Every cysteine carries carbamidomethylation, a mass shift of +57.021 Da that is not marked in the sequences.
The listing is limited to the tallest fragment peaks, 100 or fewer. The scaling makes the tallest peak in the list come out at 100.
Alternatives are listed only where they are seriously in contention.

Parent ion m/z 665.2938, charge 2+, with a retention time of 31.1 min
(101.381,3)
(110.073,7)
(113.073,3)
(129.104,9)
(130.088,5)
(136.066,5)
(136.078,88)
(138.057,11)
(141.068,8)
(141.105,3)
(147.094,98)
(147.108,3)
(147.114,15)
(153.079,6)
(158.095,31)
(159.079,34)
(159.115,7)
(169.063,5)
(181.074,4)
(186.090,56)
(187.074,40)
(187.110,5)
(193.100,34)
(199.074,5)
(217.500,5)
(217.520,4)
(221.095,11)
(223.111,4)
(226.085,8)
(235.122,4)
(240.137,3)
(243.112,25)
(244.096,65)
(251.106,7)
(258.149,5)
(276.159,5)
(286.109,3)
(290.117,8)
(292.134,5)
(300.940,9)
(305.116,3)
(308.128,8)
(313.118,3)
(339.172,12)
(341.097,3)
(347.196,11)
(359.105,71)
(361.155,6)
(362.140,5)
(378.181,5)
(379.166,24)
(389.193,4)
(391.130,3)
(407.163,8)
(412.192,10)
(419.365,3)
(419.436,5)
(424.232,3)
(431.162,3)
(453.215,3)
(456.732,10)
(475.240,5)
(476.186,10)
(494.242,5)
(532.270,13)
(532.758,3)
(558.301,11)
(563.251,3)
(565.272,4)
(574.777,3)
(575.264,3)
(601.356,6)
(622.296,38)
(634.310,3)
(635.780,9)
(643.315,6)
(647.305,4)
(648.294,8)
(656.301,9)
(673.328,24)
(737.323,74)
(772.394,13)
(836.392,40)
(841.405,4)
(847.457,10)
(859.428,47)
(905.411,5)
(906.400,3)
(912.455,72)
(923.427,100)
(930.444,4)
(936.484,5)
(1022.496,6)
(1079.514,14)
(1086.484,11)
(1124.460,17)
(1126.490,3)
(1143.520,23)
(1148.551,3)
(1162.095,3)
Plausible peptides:
#1 N(+0.98)AGYSVDGAM(+15.99)AEK | near certain
PTMs: deamidation on N1 and oxidation on M10
Precursor mass error: +13.2 ppm
Share of listed intensity explained: 56%
Measured neutral mass: 1328.573 Da
Residues the ladder does not order: N1-A2, A9-M10
Matched peaks:
129.104,y1-H2O
130.088,y1-NH3
136.078,Imm-Y
147.114,y1
159.079,a2
159.115,int. SV-CO
169.063,b2-H2O
187.074,b2
187.110,int. SV
193.100,int. GY-CO
221.095,int. GY
223.111,int. YS-CO
226.085,b3-H2O
244.096,b3
251.106,int. YS
258.149,y2-H2O
276.159,y2
290.117,int. GYS-H2O
292.134,int. AGY
308.128,int. GYS
347.196,y3
379.166,a4
391.130,int. DGAM(+15.99)
407.163,b4
453.215,y9-H2O^2+
476.186,b5-H2O
563.251,y11-H2O^2+
565.272,y5
622.296,y6
673.328,y7-CH4SO
737.323,y7
772.394,y8-CH4SO
836.392,y8
859.428,y9-CH4SO
905.411,y9-H2O
906.400,y9-NH3
923.427,y9
1022.496,y10-CH4SO
1079.514,y11-CH4SO
1086.484,y10
1126.490,y11-NH3
1143.520,y11

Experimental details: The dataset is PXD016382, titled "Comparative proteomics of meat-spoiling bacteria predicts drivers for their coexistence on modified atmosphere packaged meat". Sample conditions: material: bacterial cells; medium: meat simulation medium; time: exponential growth phase. The protease here was trypsin. Acquisition details: instrument Q Exactive HF-X, fragmentation HCD.